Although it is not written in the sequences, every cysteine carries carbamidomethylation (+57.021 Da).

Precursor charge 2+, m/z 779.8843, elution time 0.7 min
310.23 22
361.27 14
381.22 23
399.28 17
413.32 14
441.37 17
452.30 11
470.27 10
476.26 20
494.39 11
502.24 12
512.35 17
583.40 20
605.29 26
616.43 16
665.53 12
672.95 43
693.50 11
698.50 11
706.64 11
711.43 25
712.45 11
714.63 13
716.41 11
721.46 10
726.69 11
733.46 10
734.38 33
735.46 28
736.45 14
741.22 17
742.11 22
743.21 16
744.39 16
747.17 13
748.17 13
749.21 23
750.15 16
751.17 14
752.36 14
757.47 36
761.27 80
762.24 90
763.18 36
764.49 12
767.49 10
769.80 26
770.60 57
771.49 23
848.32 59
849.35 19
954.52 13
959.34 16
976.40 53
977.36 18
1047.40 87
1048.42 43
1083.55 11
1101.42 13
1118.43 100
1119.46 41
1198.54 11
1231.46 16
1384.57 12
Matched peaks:
- y3 +GER, 361.27
- y4 +D, 476.26
- y5 +E, 605.29
- y6 +E, 734.38
- y7 +N, 848.32
- y8 +Q, 976.40
- y9 +A, 1047.40
- y10 +A, 1118.43
- y11 +I, 1231.46
- y11²⁺, 616.43
- y12²⁺ +L, 672.95
- b4, 441.37
- b5 +A, 512.35
- b6 +A, 583.40
- b7 +Q, 711.43
- b9 +NE, 954.52
- b10 +E, 1083.55
- b11 +D, 1198.54
- b13 +GE, 1384.57
- y8-NH3, 959.34
- y10-NH3, 1101.42
- b3-H2O, 310.23
- b5-H2O, 494.39
- b7-H2O, 693.50
- a4, 413.32
- precursor-H2O²⁺, 770.60
- b7 M+1, 712.45
- y7 M+1, 849.35
- y8 M+1, 977.36
- y9 M+1, 1048.42
- y10 M+1, 1119.46
Best hit: ITLIAAQNEEDGER (almost certain, 99%)
Elemental formula: C64H107N19O26
Share of listed intensity explained: 56%
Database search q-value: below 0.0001
Neutral mass: 1557.754 Da

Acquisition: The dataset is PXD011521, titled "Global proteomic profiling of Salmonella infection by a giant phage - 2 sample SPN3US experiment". enzyme=trypsin. Instrument used: LTQ Orbitrap Velos. Low-resolution MS/MS; allow 0.5 m/z on fragment masses.